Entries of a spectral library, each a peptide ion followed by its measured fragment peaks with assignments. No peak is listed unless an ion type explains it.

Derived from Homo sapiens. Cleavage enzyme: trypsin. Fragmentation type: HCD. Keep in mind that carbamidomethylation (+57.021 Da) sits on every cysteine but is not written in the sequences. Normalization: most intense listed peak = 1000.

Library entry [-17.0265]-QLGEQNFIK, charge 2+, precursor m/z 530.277
[101.072,123](immonium Q) [102.056,280](immonium E) [120.081,324](immonium F)
[129.102,488](y1-H2O) [130.086,837](y1-NH3) [147.113,1000](y1)
[197.129,994](a2) [225.123,604](b2) [242.187,79](y2-H2O)
[260.197,457](y2) [297.119,157](internal-GEQ-H2O) [315.129,102](internal-GEQ)
[375.203,96](internal-NFI) [390.177,230](internal-QNF) [407.266,211](y3)
[504.279,95](y4-NH3) [521.308,295](y4) [632.343,375](y5-NH3)
[649.368,289](y5) [760.396,69](y6-H2O) [800.359,110](b7)
[835.433,126](y7)
Probability: 99%

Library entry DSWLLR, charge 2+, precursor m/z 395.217
[112.087,15](immonium R-NH3) [157.109,18](y1-H2O) [158.093,58](y1-NH3)
[159.092,660](immonium W) [175.072,331](a2) [175.119,480](y1)
[185.056,15](b2-H2O) [199.181,61](internal-LL-CO) [203.067,86](b2)
[227.175,38](internal-LL) [246.124,46](internal-SW-CO) [256.108,26](internal-SW-H2O)
[271.177,101](y2-NH3) [272.176,86](internal-WL-CO) [274.118,37](internal-SW)
[285.674,208](y4-NH3 2+) [288.204,394](y2) [300.171,62](internal-WL)
[371.135,89](b3-H2O) [384.261,46](y3-NH3) [389.148,14](b3)
[401.288,1000](y3) [570.341,62](y4-NH3) [587.368,658](y4)
[656.393,26](y5-H2O) [674.401,30](y5)
Probability: 99%

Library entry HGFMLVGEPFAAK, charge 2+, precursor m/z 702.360
[102.055,107](immonium E) [104.053,59](immonium M) [110.072,1000](immonium H)
[120.081,202](immonium F) [129.102,412](y1-H2O) [130.086,226](y1-NH3)
[147.113,335](y1) [167.093,132](a2) [187.071,84](internal-GE)
[195.088,861](b2) [200.140,58](y2-H2O) [201.124,29](y2-NH3)
[205.097,31](internal-GF) [217.134,232](internal-PF-CO) [218.151,246](y2)
[245.129,250](internal-PF) [289.187,245](y3) [316.166,334](internal-PFA)
[324.146,403](b3-H2O) [336.138,86](internal-GFM) [342.156,364](b3)
[387.203,153](internal-PFAA) [436.257,32](y4) [445.201,84](a4)
[473.196,190](b4) [533.309,685](y5) [558.286,98](a5)
[586.280,269](b5) [644.336,33](y6-H2O) [685.349,263](b6)
[719.371,170](y7) [724.352,30](b7-H2O) [742.375,110](b7)
[818.440,124](y8) [853.398,81](b8-H2O) [871.413,420](b8)
[931.520,75](y9) [1062.558,35](y10) [1115.541,27](b10)
[1266.658,26](y12)
Probability: 99%

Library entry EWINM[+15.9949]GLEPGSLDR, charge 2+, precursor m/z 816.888
[159.091,36](immonium W) [175.119,253](y1) [228.135,75](internal-IN)
[262.086,102](internal-NM[+15.9949]) [288.135,250](a2) [290.146,47](y2)
[298.119,243](b2-H2O) [316.129,239](b2) [318.147,29](internal-M[+15.9949]GL)
[319.107,61](internal-NM[+15.9949]G) [403.229,44](y3) [411.201,38](b3-H2O)
[432.193,44](internal-INM[+15.9949]G) [470.223,41](internal-PGSLD) [490.262,35](y4)
[525.247,28](b4-H2O) [547.284,50](y5) [626.322,41](y6-H2O)
[627.312,90](y6-NH3) [644.337,1000](y6) [672.278,40](b5-H2O)
[755.374,81](y7-H2O) [773.380,217](y7) [886.464,76](y8)
[926.467,29](y9-NH3) [943.485,358](y9) [1026.523,108](y10-CH4SO)
[1090.524,36](y10) [1140.567,230](y11-CH4SO) [1204.568,56](y11)
[1253.650,65](y12-CH4SO) [1317.640,24](y12)
Probability: 99%

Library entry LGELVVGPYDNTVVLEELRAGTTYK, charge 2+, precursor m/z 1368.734
[102.055,36](immonium E) [129.102,37](y1-H2O) [136.076,47](immonium Y)
[155.082,42](internal-GP) [171.113,205](b2) [185.165,74](internal-LV-CO)
[187.071,68](internal-GE) [213.160,146](internal-LV) [215.138,42](internal-EL-CO)
[243.133,129](internal-EL) [272.159,78](a3) [300.155,1000](b3)
[310.176,43](y2) [312.230,37](internal-LVV) [376.151,62](internal-PYD)
[385.245,166](a4) [399.224,404](internal-GELV) [411.221,47](y3)
[413.239,435](b4) [433.170,62](internal-GPYD) [484.313,250](a5)
[494.298,55](b5-H2O) [512.310,260](b5) [611.379,64](b6)
[640.320,48](y6) [796.442,63](y7) [909.514,169](y8)
[1035.031,87](y18 2+) [1038.554,147](y9) [1063.544,165](y19 2+)
[1113.063,81](y20 2+) [1162.608,39](y21 2+) [1167.600,163](y10)
[1280.686,240](y11) [1360.204,39](precursor-NH3 2+) [1379.757,266](y12)
[1478.818,106](y13) [1579.873,56](y14) [1693.917,124](y15)
[1808.963,44](y16) [1809.932,59](b17-H2O) [2069.073,104](y18)
[2126.090,206](y19) [2225.150,83](b21)
Probability: 99%